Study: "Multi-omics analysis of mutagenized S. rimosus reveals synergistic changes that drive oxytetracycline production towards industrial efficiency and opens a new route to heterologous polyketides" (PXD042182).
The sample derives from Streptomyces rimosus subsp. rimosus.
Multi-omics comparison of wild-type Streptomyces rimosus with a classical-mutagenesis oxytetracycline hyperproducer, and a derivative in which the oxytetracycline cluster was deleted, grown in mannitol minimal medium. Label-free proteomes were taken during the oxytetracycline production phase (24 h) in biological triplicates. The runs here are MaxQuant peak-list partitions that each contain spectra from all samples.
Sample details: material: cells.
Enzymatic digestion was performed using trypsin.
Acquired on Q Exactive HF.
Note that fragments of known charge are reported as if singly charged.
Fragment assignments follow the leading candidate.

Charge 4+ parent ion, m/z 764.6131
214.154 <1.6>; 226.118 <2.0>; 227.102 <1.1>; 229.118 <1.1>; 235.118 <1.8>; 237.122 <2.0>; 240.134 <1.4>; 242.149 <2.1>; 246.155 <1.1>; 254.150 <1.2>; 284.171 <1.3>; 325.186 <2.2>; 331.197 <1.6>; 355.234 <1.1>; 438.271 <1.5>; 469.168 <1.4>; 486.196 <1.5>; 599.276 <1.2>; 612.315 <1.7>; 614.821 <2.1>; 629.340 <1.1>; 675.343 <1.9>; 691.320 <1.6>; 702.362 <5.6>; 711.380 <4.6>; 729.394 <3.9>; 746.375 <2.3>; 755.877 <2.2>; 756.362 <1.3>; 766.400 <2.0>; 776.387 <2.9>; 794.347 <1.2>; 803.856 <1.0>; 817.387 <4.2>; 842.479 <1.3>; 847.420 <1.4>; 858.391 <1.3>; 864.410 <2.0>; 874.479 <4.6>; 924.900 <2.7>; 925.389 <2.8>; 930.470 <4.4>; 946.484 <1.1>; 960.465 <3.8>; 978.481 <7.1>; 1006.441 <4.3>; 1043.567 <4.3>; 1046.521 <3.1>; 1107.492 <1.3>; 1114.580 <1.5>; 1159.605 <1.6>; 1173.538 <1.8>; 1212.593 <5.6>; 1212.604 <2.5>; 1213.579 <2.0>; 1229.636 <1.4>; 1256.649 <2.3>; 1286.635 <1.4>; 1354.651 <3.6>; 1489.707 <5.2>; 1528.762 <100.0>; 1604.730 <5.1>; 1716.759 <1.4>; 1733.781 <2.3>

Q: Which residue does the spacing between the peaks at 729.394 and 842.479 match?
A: The step is 113.085; leucine or isoleucine (L/I) has residue mass 113.084 and matches it.

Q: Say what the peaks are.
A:
- 284.17: y2
- 325.19: internal-PQV
- 438.27: internal-PQVI
- 612.32: b5-H2O
- 629.34: y5
- 711.38: b6-H2O
- 729.39: b6
- 766.40: y6
- 794.35: y14-NH3²⁺
- 803.86: b14-NH3²⁺
- 842.48: b7
- 858.39: y15-H2O²⁺
- 864.41: y7-NH3
- 924.90: y16²⁺
- 960.47: y8-H2O
- 978.48: y8
- 1006.44: y17²⁺
- 1107.49: y19²⁺
- 1212.59: y10
- 1213.58: y21²⁺
- 1489.71: y13
- 1604.73: y14
- 1716.76: y15-NH3
- 1733.78: y15

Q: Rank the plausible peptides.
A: EFKPQVITTYDEN(+0.98)GGYPHPDHIMTHK
Posterior probability: 0.98